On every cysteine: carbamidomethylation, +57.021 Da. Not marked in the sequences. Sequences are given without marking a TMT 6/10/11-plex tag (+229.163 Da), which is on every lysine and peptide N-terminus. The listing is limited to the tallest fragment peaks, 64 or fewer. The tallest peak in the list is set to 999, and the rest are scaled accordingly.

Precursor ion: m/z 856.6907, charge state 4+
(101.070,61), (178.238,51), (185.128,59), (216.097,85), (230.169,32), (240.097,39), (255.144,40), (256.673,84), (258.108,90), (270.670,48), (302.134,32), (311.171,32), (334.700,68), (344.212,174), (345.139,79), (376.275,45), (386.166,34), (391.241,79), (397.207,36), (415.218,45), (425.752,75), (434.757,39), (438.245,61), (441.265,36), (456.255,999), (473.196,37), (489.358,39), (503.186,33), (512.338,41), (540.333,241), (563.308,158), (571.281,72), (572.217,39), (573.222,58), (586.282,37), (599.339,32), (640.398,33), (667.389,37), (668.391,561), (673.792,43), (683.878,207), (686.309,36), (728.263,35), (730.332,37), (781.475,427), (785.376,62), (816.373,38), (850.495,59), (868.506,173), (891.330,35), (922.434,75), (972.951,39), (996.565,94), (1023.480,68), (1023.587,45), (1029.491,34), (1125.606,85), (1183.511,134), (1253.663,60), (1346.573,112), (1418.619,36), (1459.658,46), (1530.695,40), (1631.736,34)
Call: NPVQISQEQLLALETALYCTHVDDPSPR
Certainty: 99%
Modified residues: only the fixed ones; Chemical formula: C146[13C]4H240N39[15N]O49S; Mass error: -0.2 ppm; Matched intensity: 77%; Backbone bonds with an ion: 22 of 27; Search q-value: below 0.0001; Neutral mass: 3422.734 Da
Assignments: {"y4": 456.255, "y5": 571.281, "y6": 686.309, "y7": 785.376, "y8": 922.434, "y9": 1023.480, "y10": 1183.511, "y11": 1346.573, "y11^2": 673.792, "y12": 1459.658, "y12^2": 730.332, "y13": 1530.695, "y14": 1631.736, "y14^2": 816.373, "y17^2": 972.951, "y18^2": 1029.491, "b1": 344.212, "b2": 441.265, "b3": 540.333, "b4": 668.391, "b5": 781.475, "b6": 868.506, "b7": 996.565, "b8": 1125.606, "b9": 1253.663, "y2-17": 255.144, "y4-18": 438.245, "b6-18": 850.495, "a3": 512.338, "a4": 640.398, "int LA": 185.128, "int SQ": 216.097, "int QE-18": 240.097, "int QE": 258.108, "int ETA": 302.134, "int SQE": 345.139, "int QEQ": 386.166, "int ALET": 415.218, "int SQEQ": 473.196, "immonium Q": 101.070, "tag ion": 230.169}

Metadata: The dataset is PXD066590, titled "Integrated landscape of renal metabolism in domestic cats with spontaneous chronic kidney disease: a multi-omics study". The sample originates from Felis catus. The sample: material: kidney cortex. Digest: trypsin. MS/MS acquired on Orbitrap Fusion Lumos.